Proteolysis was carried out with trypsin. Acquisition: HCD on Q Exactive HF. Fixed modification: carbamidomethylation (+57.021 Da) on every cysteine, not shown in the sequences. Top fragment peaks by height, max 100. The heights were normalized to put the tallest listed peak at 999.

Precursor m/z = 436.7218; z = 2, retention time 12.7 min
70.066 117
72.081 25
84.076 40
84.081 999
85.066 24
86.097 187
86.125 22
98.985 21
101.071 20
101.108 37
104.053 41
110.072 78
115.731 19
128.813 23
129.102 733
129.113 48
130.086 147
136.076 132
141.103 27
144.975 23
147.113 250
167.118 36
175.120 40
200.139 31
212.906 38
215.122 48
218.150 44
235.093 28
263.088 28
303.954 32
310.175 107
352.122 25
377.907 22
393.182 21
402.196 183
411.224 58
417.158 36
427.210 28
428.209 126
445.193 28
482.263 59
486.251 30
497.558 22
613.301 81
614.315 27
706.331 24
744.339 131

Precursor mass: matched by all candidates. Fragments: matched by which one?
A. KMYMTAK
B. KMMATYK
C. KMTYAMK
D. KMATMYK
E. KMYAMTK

KMMATYK (B). b and y ions with a match: 4 for A, 6 for B, 3 for C, 4 for D and 3 for E.

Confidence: 99%
Peak identities: 147.11 -> y1 | 310.18 -> y2 | 411.22 -> y3 | 482.26 -> y4 | 613.30 -> y5 | 744.34 -> y6 | 129.10 -> y1-H2O | 130.09 -> y1-NH3 | 445.19 -> b4-NH3 | 101.11 -> a1 | 428.21 -> precursor-NH3²⁺ | 84.08 -> immonium K-NH3 | 104.05 -> immonium M | 136.08 -> immonium Y